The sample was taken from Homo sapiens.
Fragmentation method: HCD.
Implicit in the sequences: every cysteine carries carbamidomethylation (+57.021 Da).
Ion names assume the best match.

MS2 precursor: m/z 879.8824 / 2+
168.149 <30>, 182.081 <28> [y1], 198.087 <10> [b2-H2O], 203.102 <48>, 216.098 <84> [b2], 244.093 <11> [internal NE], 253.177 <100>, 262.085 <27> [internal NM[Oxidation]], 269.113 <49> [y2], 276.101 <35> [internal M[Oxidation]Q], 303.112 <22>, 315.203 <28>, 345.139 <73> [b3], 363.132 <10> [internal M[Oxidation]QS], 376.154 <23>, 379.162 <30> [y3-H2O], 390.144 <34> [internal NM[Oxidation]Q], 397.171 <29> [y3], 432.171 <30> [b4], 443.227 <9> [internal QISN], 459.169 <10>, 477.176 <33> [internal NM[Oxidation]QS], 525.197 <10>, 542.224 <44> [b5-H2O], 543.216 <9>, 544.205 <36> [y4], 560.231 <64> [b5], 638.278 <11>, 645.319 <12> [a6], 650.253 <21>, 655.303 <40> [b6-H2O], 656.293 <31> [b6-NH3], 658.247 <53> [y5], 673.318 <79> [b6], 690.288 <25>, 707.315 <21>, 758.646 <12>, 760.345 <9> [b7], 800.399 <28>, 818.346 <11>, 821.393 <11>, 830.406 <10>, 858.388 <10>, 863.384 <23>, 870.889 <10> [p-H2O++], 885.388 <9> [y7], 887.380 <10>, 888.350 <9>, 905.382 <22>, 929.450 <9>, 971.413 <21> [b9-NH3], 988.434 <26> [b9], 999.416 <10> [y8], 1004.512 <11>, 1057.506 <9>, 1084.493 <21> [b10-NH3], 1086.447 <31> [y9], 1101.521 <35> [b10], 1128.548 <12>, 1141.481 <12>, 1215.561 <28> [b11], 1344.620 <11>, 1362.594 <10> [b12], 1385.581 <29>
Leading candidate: TNESQISNNINM[Oxidation]QSY, probability 0.99
Bond coverage: 13 of 14
From protein: Zinc finger protein 281 (ZNF281, Q9Y2X9)
Position in protein: 423-437
Organism: Homo sapiens
Order not shown by the fragments: T1-N2